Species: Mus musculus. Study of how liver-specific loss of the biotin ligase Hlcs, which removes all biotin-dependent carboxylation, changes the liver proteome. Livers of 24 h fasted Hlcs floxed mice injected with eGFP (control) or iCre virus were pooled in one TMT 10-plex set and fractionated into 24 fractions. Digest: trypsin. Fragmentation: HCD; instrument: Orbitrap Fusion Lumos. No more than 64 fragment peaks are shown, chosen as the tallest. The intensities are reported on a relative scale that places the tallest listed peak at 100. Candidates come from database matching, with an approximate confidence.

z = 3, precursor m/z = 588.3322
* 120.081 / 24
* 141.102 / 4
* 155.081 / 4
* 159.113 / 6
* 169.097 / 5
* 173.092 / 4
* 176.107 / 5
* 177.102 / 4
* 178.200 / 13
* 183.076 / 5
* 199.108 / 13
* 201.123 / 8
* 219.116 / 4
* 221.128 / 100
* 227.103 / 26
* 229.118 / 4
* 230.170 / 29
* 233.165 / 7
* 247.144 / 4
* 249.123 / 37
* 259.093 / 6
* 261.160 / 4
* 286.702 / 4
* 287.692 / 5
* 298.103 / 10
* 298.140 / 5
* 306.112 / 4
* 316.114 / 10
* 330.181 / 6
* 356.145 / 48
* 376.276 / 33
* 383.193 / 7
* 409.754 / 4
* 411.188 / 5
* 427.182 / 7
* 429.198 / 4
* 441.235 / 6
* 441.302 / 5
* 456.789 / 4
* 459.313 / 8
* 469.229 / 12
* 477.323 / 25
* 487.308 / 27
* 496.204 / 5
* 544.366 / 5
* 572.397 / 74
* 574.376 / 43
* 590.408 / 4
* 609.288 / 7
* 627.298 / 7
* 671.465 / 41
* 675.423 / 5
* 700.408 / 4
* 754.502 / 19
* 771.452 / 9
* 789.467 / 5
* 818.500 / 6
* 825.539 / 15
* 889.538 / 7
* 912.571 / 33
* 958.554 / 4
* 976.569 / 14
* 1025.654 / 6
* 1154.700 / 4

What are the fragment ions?
376.28 y1, 477.32 y2, 574.38 y3, 287.69 y3²⁺, 675.42 y4, 789.47 y5, 316.11 b3, 429.20 b4, 459.31 y2-H2O, 771.45 y5-H2O, 183.08 b2-H2O, 298.10 b3-H2O, 411.19 b4-H2O, 173.09 a2, 120.08 F immonium, 230.17 whole tag

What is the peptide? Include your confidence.
EADLVFISVNTPTK(+229.16)
P(correct): 99%

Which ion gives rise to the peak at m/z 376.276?
The ion y1 accounts for m/z 376.276: the last residue (K), charge 1+.